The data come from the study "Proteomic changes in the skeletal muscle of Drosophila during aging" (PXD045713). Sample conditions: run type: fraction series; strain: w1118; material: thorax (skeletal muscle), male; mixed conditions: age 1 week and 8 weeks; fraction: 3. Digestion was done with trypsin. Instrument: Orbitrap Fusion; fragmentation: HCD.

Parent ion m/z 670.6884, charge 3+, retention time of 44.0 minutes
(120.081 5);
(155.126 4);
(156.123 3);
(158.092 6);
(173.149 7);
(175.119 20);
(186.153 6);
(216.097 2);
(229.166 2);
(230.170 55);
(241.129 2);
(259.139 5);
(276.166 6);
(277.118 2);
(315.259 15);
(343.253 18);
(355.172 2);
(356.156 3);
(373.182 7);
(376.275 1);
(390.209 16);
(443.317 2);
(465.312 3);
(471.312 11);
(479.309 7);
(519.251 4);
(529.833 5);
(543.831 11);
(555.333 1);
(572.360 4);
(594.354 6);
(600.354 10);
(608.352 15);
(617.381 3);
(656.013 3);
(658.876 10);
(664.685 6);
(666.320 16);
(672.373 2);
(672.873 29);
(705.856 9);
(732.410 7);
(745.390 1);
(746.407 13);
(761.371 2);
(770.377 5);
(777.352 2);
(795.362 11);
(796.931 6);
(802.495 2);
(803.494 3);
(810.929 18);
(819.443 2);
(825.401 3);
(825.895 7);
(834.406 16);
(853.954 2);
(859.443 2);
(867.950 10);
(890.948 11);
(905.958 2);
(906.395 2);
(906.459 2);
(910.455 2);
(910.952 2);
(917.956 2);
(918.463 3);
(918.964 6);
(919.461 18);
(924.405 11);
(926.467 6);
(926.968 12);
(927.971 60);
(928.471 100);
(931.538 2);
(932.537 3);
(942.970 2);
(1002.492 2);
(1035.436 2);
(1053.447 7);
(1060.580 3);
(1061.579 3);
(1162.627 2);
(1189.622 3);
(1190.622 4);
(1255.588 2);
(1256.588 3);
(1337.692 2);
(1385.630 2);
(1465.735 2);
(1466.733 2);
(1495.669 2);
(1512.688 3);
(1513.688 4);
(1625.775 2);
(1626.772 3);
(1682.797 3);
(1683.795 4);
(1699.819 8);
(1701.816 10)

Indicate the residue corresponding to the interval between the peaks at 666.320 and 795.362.
The peaks are 129.042 apart, matching glutamate (E) with residue mass 129.043.

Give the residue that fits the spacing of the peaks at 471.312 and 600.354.
The distance between the peaks is 129.042, which fits the residue mass of glutamate (E), 129.043.

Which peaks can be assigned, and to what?
175.12 y1
276.17 y2
390.21 y3
519.25 y4
666.32 y5
795.36 y6
924.41 y7
1053.45 y8
705.86 y9(2+)
770.38 y10(2+)
834.41 y11(2+)
343.25 b1
471.31 b2
600.35 b3
479.31 b4(2+)
543.83 b5(2+)
608.35 b6(2+)
672.87 b7(2+)
746.41 b8(2+)
810.93 b9(2+)
867.95 b10(2+)
158.09 y1-NH3
259.14 y2-NH3
373.18 y3-NH3
777.35 y6-H2O
906.40 y7-H2O
1035.44 y8-H2O
761.37 y10-H2O(2+)
825.40 y11-H2O(2+)
825.90 y11-NH3(2+)
859.44 b10-NH3(2+)
315.26 a1
443.32 a2
572.36 a3
664.69 p-H2O(3+)
216.10 internal NT
277.12 internal EF
745.39 internal EK(+229.16)EE
120.08 imm F
230.17 tag ion

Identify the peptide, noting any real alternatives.
(+229.16)-IQEK(+229.16)EEEFENTR (very strong, 99%)

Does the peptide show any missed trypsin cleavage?
The peptide has 1, after K4.

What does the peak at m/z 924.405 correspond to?
Ion: y7. m/z: 924.405. Corresponds to the last 7 residues (EEFENTR), charge 1+.